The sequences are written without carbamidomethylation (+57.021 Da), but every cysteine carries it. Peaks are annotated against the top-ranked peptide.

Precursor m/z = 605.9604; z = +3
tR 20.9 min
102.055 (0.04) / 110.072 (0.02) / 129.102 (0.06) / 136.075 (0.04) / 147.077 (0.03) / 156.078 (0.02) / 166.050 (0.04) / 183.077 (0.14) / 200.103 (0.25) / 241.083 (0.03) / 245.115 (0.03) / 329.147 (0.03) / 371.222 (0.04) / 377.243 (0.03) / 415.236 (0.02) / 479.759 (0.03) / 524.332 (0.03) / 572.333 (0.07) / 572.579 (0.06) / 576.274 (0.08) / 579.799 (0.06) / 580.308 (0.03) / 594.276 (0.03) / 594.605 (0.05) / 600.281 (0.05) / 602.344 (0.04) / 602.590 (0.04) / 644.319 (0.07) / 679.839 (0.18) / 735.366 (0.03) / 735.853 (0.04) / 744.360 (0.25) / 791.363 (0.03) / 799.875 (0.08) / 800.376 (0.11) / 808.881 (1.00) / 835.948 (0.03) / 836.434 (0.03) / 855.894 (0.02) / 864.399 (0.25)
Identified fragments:
  147.077 y1 +Q
  415.236 y6²⁺
  479.759 y7²⁺ +E
  579.799 y9²⁺ +AE
  644.319 y10²⁺ +E
  679.839 y11²⁺ +A
  744.360 y12²⁺ +E
  808.881 y13²⁺ +E
  200.103 b2 +AQ
  329.147 b3 +E
  735.853 y12-NH3²⁺
  799.875 y13-H2O²⁺
  864.399 y14-NH3²⁺
  183.077 b2-NH3
  600.281 parent-NH3³⁺
  102.055 E immonium
  800.376 y13-H2O²⁺ isotope
First choice: AQEEAEAEERRLQEQ [99%]
Modified residues: none
Molecular formula: C72H118N24O31
Monoisotopic mass: 1814.8395 Da
Error: +10.9 ppm
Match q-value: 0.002
From protein: Neurosecretory protein VGF (VGF, O15240)
Position in protein: 586-600
Protein's organism: Homo sapiens
Precursor neutral mass: 1814.859 Da

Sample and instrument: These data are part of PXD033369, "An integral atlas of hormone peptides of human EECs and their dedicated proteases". Material from Homo sapiens was analysed. Sample conditions: genotype: wild type. No digest: the peptides were measured without adding a protease. Instrument used: Orbitrap Exploris 480.